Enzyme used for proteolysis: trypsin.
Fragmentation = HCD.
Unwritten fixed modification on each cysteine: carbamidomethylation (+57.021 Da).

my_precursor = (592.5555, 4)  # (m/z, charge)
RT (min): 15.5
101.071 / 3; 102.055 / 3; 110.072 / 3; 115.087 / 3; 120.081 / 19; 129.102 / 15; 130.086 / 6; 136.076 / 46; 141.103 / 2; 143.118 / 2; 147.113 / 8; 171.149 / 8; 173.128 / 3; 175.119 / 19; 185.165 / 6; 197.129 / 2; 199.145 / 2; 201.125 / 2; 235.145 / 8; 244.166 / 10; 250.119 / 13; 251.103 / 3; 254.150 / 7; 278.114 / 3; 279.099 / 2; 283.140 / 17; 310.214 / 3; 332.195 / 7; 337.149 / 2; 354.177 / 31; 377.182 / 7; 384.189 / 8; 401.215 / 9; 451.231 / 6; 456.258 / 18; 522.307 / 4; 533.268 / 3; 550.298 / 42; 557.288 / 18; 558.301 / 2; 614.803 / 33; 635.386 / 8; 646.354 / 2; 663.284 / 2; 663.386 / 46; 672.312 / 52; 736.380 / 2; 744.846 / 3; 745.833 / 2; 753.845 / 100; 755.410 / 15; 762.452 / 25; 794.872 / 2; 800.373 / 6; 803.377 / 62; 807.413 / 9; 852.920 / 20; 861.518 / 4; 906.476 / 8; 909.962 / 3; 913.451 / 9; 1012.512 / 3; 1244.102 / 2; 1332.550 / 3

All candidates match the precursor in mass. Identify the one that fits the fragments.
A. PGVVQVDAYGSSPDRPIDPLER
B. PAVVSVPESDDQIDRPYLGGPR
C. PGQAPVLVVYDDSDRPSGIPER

The peptide is PGQAPVLVVYDDSDRPSGIPER (C). The number of matched b and y ions is 2 for A, 1 for B and 17 for C.

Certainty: 99%
Assigned peaks: 175.119 is y1 +R | 401.215 is y3 +PE | 755.410 is y7 | 456.258 is y8 2+ +R | 557.288 is y10 2+ +SD | 614.803 is y11 2+ +D | 672.312 is y12 2+ +D | 753.845 is y13 2+ +Y | 803.377 is y14 2+ +V | 852.920 is y15 2+ +V | 283.140 is b3 +PGQ | 354.177 is b4 +A | 451.231 is b5 +P | 550.298 is b6 +V | 663.386 is b7 +L | 762.452 is b8 +V | 861.518 is b9 +V | 384.189 is y3-NH3 | 744.846 is y13-H2O 2+ | 794.872 is y14-NH3 2+ | 337.149 is b4-NH3 | 533.268 is b6-NH3 | 646.354 is b7-NH3 | 522.307 is a6 | 635.386 is a7 | 171.149 is int VV-CO | 197.129 is int PV | 199.145 is int VV | 251.103 is int YD-CO | 279.099 is int YD | 310.214 is int PVL | 101.071 is imm Q | 102.055 is imm E | 136.076 is imm Y